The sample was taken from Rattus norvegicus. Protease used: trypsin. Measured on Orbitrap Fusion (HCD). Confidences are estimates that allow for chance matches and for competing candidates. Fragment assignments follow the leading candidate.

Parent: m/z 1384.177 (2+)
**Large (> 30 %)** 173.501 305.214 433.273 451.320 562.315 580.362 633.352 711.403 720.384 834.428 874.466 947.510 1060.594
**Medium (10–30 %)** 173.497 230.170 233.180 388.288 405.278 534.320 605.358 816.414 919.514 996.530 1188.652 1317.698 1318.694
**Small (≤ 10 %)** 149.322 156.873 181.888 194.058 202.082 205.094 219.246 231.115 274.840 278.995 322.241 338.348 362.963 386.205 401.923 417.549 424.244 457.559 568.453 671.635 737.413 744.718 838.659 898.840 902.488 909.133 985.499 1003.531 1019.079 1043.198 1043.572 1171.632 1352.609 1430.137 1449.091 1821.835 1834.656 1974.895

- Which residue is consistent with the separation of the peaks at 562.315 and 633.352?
  A difference of 71.037 is observed; it matches alanine (A), residue mass 71.037.

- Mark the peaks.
  y1 +K[TMTpro] at 451.32, y2 +E at 580.36, y3 +M at 711.40, y4 +Y at 874.47, b1 +[TMTpro]-Q at 433.27, b2 +E at 562.32, b3 +A at 633.35, b4 +S at 720.38, b5 +N at 834.43, b6 +L at 947.51, b7 +L at 1060.59, b8 +Q at 1188.65, b9 +E at 1317.70, y5-NH3 at 985.50, b5-H2O at 816.41, b7-NH3 at 1043.57, b8-NH3 at 1171.63, a1 at 405.28, a2 at 534.32, a3 at 605.36, a6 at 919.51, int SN at 202.08, int ASNL at 386.21, tag ion at 305.21, b9 M+1 at 1318.69

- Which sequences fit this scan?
  [TMTpro]-QEASNLLQESNC[Carbamidomethyl]SQYMEK[TMTpro]
Posterior probability: 99%
Other candidates: none